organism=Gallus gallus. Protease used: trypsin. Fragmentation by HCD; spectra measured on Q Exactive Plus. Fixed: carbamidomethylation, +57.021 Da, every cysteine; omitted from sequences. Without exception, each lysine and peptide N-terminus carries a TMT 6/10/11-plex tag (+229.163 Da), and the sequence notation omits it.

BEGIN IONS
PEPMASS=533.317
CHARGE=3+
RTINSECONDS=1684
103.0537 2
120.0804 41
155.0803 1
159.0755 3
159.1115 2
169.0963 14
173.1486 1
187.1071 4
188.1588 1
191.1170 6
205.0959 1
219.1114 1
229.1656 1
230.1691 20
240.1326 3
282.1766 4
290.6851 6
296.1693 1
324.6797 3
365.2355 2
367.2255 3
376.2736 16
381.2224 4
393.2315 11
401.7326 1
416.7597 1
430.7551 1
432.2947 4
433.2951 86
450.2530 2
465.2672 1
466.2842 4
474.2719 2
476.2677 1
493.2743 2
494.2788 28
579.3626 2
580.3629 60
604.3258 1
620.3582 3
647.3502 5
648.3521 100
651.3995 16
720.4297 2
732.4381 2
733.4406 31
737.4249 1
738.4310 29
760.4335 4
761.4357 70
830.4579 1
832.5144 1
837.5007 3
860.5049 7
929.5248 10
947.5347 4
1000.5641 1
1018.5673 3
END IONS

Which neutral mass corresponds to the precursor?
Multiplying (m/z − 1.00728) by 3 gives a neutral mass of 1596.929 Da.

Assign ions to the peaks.
120.0804 F immonium, 155.0803 internal PG, 159.0755 internal SA, 159.1115 internal VS-CO, 169.0963 internal VS-H2O, 187.1071 internal VS, 191.1170 internal AF-CO, 205.0959 internal FG, 219.1114 internal AF, 230.1691 tag ion, 290.6851 y3^2, 365.2355 a1, 376.2736 y1, 393.2315 b1, 433.2951 y2, 466.2842 a2, 476.2677 b2-H2O, 494.2788 b2, 580.3629 y3, 620.3582 a4, 648.3521 b4, 651.3995 y4, 733.4406 a5, 738.4310 y5, 761.4357 b5, 832.5144 a6, 837.5007 y6, 860.5049 b6, 929.5248 b7-H2O, 947.5347 b7, 1000.5641 b8-H2O, 1018.5673 b8

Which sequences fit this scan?
YTPGIVSAFGK, probability 99%

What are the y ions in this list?
y1, y2, y3, y4, y5 and y6.

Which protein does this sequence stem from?
ATP synthase peripheral stalk subunit OSCP, mitochondrial (ATP5O, A0A8V0Y9X9), residues 146 to 156.